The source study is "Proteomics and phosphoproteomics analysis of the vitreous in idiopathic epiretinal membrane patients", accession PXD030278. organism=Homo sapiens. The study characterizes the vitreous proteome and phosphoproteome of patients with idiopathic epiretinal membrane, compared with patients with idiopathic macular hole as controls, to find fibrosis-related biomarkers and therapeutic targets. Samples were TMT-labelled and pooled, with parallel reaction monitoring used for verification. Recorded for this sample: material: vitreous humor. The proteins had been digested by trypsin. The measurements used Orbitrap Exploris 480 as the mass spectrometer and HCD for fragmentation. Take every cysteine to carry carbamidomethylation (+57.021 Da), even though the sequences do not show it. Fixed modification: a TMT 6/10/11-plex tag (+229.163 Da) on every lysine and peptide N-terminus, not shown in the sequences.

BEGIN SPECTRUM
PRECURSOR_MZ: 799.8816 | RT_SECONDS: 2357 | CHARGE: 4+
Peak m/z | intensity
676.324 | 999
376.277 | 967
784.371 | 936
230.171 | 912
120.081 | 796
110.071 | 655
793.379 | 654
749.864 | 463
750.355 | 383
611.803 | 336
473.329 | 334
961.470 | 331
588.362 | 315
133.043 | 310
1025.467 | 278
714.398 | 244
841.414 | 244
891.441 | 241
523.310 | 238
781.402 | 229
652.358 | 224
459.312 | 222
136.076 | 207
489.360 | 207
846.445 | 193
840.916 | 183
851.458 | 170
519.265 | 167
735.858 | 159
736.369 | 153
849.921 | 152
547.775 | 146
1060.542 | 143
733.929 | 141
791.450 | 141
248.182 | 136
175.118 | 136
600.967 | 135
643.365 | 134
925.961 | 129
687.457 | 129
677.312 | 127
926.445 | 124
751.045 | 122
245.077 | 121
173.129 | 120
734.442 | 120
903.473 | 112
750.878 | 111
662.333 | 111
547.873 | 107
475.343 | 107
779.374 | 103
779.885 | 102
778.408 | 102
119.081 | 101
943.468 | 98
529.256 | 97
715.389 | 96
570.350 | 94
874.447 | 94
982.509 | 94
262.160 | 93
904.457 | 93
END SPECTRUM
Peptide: ADVQAHGEGQEFSITCLVDEEEM(ox)K (prob. 99%)
Modifications: oxidation on M23 | Chemical formula: C129[13C]8H216N32[15N]2O49S2 | Protein match: Inter-alpha-trypsin inhibitor heavy chain H1 (ITIH1, P19827) | Organism: Homo sapiens | Order taken from the database: A1-Q4, G7-E8, T15-V18, D19-E20
Peak annotations:
| m/z | ion |
|---|---|
| 376.277 | y1 |
| 523.310 | y2 |
| 262.160 | y2^2 |
| 652.358 | y3 |
| 781.402 | y4 |
| 1025.467 | y6 |
| 643.365 | b4 |
| 714.398 | b5 |
| 851.458 | b6 |
| 519.265 | b8^2 |
| 547.775 | b9^2 |
| 611.803 | b10^2 |
| 676.324 | b11^2 |
| 749.864 | b12^2 |
| 793.379 | b13^2 |
| 849.921 | b14^2 |
| 459.312 | y2-CH4SO |
| 846.445 | y5-CH4SO |
| 961.470 | y6-CH4SO |
| 1060.542 | y7-CH4SO |
| 891.441 | b7-NH3 |
| 784.371 | b13-H2O^2 |
| 840.916 | b14-H2O^2 |
| 841.414 | b14-NH3^2 |
| 245.077 | internal DE |
| 110.071 | Imm-H |
| 120.081 | Imm-F |
| 133.043 | Imm-C(cam) |
| 230.171 | tag ion |